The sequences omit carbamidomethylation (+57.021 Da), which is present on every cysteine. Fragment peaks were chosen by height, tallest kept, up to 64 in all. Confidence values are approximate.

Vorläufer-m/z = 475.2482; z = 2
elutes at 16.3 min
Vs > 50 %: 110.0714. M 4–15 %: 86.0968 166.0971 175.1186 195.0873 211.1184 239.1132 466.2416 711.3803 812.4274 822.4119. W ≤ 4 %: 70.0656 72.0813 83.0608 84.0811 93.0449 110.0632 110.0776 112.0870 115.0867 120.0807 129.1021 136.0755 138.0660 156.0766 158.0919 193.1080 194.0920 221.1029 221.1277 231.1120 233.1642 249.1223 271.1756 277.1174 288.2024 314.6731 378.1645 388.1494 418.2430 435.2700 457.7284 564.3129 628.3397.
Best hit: unassigned

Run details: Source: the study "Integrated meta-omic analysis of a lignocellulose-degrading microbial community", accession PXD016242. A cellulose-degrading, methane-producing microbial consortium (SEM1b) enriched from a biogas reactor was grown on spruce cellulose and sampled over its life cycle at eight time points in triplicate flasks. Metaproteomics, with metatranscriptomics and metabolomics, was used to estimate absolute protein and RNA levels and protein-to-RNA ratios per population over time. Conditions of this sample: organism: SEM1b microbial consortium (Ruminiclostridium thermocellum, Coprothermobacter proteolyticus, Methanothermobacter thermautotrophicus and others); material: cells from culture; medium: spruce cellulose medium; time: 18 h. The protein sample was treated with trypsin for digestion. The fragmentation method was HCD, and the measurements were made on Q Exactive.